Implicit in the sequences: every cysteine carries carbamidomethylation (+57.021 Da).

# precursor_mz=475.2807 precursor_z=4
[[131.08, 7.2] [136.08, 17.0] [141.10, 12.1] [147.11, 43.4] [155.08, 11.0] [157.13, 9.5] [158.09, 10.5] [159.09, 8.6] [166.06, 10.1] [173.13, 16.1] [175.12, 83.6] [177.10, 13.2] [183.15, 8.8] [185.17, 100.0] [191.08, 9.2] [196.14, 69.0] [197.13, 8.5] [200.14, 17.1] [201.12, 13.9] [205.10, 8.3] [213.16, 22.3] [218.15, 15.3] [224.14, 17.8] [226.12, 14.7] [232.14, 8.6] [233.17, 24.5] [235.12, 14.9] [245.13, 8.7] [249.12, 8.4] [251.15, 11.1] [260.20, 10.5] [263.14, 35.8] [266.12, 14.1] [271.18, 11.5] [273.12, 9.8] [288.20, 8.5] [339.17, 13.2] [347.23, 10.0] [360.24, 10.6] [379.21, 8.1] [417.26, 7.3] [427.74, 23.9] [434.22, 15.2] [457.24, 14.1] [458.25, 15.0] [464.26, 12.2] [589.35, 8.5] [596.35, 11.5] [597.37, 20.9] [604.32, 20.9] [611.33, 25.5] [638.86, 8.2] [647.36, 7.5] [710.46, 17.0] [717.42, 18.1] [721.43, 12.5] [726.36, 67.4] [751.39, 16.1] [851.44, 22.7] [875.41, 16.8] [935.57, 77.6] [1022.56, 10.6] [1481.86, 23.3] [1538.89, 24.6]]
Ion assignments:
  147.11 y_1 +K
  347.23 y_3 +TV
  597.37 y_5 +HI
  710.46 y_6 +L
  935.57 y_8 +PQ
  1481.86 y_14
  1538.89 y_15 +G
  213.16 b_2 +VI
  185.17 a_2
  226.12 internal GPA
  266.12 internal AGH
  379.21 internal QLH
  434.22 internal PAGHA
  589.35 internal PQLHI
First choice: VIFGPAGHALPQLHITVK (prob. 90%)
Elemental formula: C90H144N24O21
Monoisotopic mass: 1897.0938 Da
Precursor error: -0.0 ppm
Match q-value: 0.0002
Protein's organism: Streptomyces rimosus
Order not fixed by the main ion series: V1-I2, P5-L10, P11-Q12, H14-I15, T16-V17

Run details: The biological material was derived from Streptomyces rimosus subsp. rimosus. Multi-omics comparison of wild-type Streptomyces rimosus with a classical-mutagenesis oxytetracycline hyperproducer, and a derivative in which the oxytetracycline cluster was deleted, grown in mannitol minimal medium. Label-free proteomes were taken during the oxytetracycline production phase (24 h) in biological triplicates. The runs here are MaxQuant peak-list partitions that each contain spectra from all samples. Sample conditions: material: cells. Proteins were digested with trypsin. The instrument used was Q Exactive HF. Where isotope peaks gave a fragment's charge, it was converted to its singly charged m/z.